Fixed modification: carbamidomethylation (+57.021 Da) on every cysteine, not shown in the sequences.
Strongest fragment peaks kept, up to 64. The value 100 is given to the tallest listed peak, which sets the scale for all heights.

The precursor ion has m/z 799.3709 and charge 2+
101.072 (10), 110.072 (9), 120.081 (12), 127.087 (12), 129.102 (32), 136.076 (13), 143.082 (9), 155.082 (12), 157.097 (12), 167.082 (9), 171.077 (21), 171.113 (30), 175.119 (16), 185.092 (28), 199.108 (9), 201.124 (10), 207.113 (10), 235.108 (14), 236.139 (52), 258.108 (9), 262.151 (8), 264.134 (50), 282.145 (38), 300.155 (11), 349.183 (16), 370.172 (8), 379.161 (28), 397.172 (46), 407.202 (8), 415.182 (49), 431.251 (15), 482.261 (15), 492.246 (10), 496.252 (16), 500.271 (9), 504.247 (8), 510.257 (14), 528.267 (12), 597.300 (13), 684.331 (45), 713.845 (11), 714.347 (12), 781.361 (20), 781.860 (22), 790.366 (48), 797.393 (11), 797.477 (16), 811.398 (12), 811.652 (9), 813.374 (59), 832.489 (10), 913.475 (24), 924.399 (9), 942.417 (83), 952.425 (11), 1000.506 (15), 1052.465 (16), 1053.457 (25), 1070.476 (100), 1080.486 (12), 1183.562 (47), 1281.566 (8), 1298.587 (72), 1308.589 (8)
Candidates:
1. [Acetyl]-EKDIQEESTFSSR (high, 99%)
Mods: acetylation on the N-terminus
Cleavages seen: 12 of 12
Protein match: Leucine-rich PPR motif-containing protein, mitochondrial (LRPPRC, P42704)
Protein positions: 65-77
Organism: Homo sapiens
Stretches of unproven order: none
Marked peaks:
101.072 10 Imm-Q
110.072 9 n/a
120.081 12 Imm-F
127.087 12 n/a
129.102 32 n/a
136.076 13 n/a
143.082 9 n/a
155.082 12 n/a
157.097 12 n/a
167.082 9 n/a
171.077 21 n/a
171.113 30 n/a
175.119 16 y1
185.092 28 n/a
199.108 9 n/a
201.124 10 n/a
207.113 10 internal FS-CO
235.108 14 internal FS
236.139 52 n/a
258.108 9 internal QE
262.151 8 y2
264.134 50 n/a
282.145 38 b2-H2O
300.155 11 b2
349.183 16 y3
370.172 8 n/a
379.161 28 n/a
397.172 46 b3-H2O
407.202 8 n/a
415.182 49 b3
431.251 15 n/a
482.261 15 n/a
492.246 10 n/a
496.252 16 y4
500.271 9 a4
504.247 8 n/a
510.257 14 b4-H2O
528.267 12 b4
597.300 13 y5
684.331 45 y6
713.845 11 y12++
714.347 12 y12++ isotope
781.361 20 n/a
781.860 22 n/a
790.366 48 precursor-H2O++
797.393 11 n/a
797.477 16 n/a
811.398 12 n/a
811.652 9 n/a
813.374 59 y7
832.489 10 n/a
913.475 24 n/a
924.399 9 y8-H2O
942.417 83 y8
952.425 11 n/a
1000.506 15 n/a
1052.465 16 y9-H2O
1053.457 25 y9-NH3
1070.476 100 y9
1080.486 12 n/a
1183.562 47 y10
1281.566 8 y11-NH3
1298.587 72 y11
1308.589 8 n/a

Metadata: This sample is of Homo sapiens origin. Sample conditions: strain: SH-SY5Y; material: cells; genotype: tetracycline-inducible TrkA expression, induced; treatment: NGF, unstimulated control (SILAC mix); method: Q Exactive, triple SILAC labelling; extract: whole proteome, fractionated; silac time points: 0, 24, 48 h; fraction: F2. Protease used: trypsin. The technique used to fragment the peptides was HCD.